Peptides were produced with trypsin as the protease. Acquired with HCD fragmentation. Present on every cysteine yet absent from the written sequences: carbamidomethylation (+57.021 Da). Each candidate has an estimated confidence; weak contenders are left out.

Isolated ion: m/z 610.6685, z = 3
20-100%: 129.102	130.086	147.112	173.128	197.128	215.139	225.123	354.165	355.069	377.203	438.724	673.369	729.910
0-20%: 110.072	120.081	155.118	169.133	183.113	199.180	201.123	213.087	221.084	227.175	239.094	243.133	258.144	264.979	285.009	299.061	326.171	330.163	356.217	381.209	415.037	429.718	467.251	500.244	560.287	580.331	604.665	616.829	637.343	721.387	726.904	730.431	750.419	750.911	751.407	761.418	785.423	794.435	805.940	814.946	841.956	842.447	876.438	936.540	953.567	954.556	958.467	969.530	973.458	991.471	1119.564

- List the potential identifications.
  [Acetyl]-SLEILLKDDRLDTEK (prob. 99%)

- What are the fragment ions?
  438.724  y7^2+
354.165  b3-H2O
225.123  b2-H2O
215.139  a2
129.102  y1-H2O
377.203  y3
673.369  y11^2+
729.910  y12^2+
147.112  y1
130.086  y1-NH3
794.435  y13^2+
616.829  y10^2+
500.244  int. DDRL
467.251  b4-H2O
560.287  y9^2+
243.133  b2
381.209  y6^2+
954.556  b8
991.471  y8
761.418  y6
785.423  y13-H2O^2+
876.438  y7
604.665  precursor-H2O^3+
842.447  b14^2+
199.180  int. IL-CO
1119.564  y9
227.175  int. IL
258.144  y2-H2O
973.458  y8-H2O
936.540  b8-H2O
721.387  y12-NH3^2+
356.217  int. LEI
429.718  y7-H2O^2+
330.163  int. LDT
580.331  b5-H2O

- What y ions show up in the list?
  y1, y3, y6, y7, y8, y9, y10, y11, y12 and y13.